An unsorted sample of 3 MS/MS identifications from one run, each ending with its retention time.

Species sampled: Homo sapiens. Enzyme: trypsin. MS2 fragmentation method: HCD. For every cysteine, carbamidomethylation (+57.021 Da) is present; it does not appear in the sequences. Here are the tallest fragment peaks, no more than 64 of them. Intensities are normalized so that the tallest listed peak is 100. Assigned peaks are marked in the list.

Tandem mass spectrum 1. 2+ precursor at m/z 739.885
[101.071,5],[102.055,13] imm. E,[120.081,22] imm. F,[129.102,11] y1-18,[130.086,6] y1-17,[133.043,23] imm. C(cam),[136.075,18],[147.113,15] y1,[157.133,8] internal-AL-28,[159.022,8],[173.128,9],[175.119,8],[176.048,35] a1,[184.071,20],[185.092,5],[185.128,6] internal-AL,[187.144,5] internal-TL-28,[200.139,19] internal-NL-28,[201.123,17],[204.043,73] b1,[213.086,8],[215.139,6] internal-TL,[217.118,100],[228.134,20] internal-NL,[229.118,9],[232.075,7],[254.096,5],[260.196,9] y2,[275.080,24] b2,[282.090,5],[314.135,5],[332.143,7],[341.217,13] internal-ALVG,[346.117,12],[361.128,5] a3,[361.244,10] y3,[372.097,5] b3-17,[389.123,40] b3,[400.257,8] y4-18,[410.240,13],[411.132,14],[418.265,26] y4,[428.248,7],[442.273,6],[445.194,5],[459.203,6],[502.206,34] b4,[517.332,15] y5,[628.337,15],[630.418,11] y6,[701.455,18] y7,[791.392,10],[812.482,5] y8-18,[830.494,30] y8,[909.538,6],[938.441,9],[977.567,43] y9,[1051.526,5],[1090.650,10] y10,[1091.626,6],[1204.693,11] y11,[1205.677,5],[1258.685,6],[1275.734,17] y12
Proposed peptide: (+43.01)-CANLFEALVGTLK [0.99]
RT: 258.6 min

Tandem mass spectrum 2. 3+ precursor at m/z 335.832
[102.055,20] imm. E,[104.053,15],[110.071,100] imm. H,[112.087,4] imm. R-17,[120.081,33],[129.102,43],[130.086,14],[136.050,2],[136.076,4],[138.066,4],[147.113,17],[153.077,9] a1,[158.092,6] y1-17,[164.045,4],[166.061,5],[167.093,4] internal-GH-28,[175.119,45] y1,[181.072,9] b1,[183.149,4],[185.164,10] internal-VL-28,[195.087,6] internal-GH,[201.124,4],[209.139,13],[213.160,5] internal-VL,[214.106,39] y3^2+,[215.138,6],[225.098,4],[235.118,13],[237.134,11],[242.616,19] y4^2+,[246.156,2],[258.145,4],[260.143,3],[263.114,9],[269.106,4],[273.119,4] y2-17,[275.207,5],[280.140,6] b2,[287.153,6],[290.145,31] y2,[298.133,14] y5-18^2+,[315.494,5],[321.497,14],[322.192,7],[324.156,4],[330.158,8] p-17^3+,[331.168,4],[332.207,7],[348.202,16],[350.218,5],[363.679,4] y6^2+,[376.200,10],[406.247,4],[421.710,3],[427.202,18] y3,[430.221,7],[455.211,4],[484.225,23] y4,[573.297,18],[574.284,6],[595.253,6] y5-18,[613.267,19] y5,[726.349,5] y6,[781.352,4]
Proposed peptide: (+43.01)-HVLEGHDR [0.99]
RT: 38.5 min

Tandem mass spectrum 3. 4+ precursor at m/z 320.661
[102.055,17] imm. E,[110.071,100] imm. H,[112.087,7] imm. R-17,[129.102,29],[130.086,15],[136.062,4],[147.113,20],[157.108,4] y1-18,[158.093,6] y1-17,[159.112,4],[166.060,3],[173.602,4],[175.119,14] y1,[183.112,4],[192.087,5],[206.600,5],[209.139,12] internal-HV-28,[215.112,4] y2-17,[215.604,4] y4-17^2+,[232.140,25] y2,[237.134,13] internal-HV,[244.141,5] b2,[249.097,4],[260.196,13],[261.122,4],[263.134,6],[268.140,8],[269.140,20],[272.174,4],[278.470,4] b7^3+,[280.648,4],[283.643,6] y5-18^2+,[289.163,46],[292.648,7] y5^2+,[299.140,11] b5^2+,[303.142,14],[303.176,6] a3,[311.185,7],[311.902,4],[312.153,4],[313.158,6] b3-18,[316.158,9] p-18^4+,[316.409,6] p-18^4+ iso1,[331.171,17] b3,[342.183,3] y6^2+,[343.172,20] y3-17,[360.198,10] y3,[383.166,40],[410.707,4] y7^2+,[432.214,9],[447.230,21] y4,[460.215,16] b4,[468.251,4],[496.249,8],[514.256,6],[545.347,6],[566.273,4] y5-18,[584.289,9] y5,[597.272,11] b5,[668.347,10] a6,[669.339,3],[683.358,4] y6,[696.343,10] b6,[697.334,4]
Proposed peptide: RSSEHVHSQGR [0.99]
RT: 12.9 min